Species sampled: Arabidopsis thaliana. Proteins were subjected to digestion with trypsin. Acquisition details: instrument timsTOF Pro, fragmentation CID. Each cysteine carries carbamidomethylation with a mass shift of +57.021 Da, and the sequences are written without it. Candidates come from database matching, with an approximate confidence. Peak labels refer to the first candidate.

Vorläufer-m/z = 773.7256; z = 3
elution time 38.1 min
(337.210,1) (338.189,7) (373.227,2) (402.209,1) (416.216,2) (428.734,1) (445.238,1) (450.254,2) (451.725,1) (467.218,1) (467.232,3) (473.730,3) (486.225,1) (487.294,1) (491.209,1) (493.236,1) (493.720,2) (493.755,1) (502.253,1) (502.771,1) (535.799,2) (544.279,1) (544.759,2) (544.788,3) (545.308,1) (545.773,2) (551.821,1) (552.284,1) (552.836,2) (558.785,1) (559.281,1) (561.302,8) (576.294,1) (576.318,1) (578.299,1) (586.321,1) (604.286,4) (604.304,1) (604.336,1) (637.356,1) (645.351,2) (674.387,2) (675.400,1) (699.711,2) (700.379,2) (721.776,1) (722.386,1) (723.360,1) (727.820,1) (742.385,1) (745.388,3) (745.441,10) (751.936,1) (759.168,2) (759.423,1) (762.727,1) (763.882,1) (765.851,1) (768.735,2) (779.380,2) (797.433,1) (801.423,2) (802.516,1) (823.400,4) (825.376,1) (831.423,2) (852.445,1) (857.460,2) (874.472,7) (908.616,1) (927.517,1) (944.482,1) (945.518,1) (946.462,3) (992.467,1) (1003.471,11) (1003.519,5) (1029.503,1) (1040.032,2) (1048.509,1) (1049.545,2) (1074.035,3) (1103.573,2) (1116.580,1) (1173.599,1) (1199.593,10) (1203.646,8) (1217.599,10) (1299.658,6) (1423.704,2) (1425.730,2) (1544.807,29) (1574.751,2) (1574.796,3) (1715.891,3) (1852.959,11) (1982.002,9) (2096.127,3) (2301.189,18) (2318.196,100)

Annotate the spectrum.
  561.30 y4
  674.39 y5
  745.44 y6
  874.47 y7
  1003.52 y8
  502.25 y8++
  1203.65 y10
  801.42 y14++
  1715.89 y15
  1852.96 y16
  1982.00 y17
  1116.58 y19++
  338.19 b3
  467.22 b4
  604.29 b5
  831.42 b7
  416.22 b7++
  946.46 b8
  473.73 b8++
  1003.47 b9
  558.79 b10++
  1217.60 b11
  723.36 b13++
  1574.75 b14
  823.40 b15++
  944.48 b17++
  544.28 y4-NH3
  857.46 y7-NH3
  428.73 y7-H2O++
  493.76 y8-NH3++
  493.24 b9-H2O++
  493.72 b9-NH3++
  1199.59 b11-H2O
  1299.66 b12-NH3
  779.38 b14-NH3++
  576.29 a5

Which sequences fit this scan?
SHIEHNLDGLTVEEALEKER, confident

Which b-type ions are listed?
b3, b4, b5, b7, b8, b9, b10, b11, b13, b14, b15 and b17.

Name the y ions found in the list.
y4, y5, y6, y7, y8, y10, y14, y15, y16, y17 and y19.

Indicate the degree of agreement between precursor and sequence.
Computed m/z 773.7240, giving +2.0 ppm error.